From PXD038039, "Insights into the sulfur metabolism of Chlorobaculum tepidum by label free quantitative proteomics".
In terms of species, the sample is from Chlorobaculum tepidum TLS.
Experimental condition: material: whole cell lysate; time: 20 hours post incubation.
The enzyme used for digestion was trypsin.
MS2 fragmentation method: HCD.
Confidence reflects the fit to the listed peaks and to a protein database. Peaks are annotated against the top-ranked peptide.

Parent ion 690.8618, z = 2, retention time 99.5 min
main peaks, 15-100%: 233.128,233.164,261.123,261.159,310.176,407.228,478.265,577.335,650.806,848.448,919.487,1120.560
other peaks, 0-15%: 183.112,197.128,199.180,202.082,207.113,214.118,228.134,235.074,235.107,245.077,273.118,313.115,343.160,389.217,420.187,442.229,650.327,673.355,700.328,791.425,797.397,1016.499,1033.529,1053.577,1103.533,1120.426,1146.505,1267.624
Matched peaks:
* 202.082 = internal SN
* 207.113 = internal FS-CO
* 228.134 = internal AGV
* 233.128 = internal PY-CO
* 233.164 = a_2
* 235.107 = internal FS
* 261.123 = internal PY
* 261.159 = b_2
* 273.118 = internal SNA
* 310.176 = y_2
* 343.160 = internal AGVD
* 389.217 = y_3-H2O
* 407.228 = y_3
* 420.187 = internal FSNA
* 478.265 = y_4
* 577.335 = y_5
* 791.425 = y_7
* 848.448 = y_8
* 919.487 = y_9
* 1016.499 = y_10-NH3
* 1033.529 = y_10
* 1103.533 = y_11-NH3
* 1120.560 = y_11
* 1267.624 = y_12
Potential peptides: {"IFSNAGVDVAPYK": "confident, 99%"}
Modified residues: none
Chemical formula: C64H97N15O19
Precursor mass error: +0.4 ppm
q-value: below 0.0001
Source protein: Cobyric acid synthase (cobQ, Q8KDV6)
Taxon: Chlorobaculum tepidum
Neutral mass: 1379.709 Da
Order not fixed by the main ion series: V7-D8, Y12-K13